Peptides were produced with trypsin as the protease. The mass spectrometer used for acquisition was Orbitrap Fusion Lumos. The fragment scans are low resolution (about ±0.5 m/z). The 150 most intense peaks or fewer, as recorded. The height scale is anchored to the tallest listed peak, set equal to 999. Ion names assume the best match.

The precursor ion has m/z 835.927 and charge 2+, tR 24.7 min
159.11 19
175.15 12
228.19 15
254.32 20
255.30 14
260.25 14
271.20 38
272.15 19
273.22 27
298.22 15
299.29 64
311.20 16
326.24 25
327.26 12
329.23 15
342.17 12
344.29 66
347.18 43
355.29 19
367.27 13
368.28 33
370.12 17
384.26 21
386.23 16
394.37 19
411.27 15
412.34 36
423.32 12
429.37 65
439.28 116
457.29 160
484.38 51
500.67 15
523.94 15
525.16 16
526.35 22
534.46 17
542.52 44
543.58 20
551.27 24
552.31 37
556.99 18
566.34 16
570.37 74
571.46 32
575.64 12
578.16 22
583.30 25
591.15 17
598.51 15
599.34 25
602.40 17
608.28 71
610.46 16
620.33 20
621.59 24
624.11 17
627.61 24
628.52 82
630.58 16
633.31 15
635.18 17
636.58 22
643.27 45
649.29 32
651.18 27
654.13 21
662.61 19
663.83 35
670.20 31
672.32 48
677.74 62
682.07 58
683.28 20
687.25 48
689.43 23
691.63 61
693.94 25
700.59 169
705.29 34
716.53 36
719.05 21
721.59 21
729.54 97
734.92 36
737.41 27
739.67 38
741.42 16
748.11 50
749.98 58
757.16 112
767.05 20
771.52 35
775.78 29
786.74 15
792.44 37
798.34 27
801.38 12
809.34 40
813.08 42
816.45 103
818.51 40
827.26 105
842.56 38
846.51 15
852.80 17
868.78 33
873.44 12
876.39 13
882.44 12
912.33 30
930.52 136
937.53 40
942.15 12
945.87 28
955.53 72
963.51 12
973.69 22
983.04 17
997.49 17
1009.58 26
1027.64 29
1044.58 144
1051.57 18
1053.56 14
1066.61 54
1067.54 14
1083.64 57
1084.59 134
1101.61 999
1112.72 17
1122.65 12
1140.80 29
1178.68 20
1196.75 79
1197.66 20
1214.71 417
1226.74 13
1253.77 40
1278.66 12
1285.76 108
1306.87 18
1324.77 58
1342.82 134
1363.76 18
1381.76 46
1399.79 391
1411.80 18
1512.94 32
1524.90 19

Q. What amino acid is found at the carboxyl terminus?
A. Lysine, K.

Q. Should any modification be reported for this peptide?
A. Nope.

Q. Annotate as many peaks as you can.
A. 347.18 = y3; 484.38 = y4; 628.52 = y6; 729.54 = y7; 816.45 = y8; 930.52 = y9; 1044.58 = y10; 1101.61 = y11; 1214.71 = y12; 1285.76 = y13; 1342.82 = y14; 1399.79 = y15; 700.59 = y15++; 1512.94 = y16; 757.16 = y16++; 457.29 = b6; 570.37 = b7; 1027.64 = y10-NH3; 1084.59 = y11-NH3; 1196.75 = y12-H2O; 1381.76 = y15-H2O; 368.28 = b5-H2O; 439.28 = b6-H2O; 552.31 = b7-H2O; 429.37 = a6; 827.26 = precursor-H2O++

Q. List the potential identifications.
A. SAIGGAIGNNSTGSHSLK (good, 95%)

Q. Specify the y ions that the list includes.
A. y3, y4, y6, y7, y8, y9, y10, y11, y12, y13, y14, y15 and y16.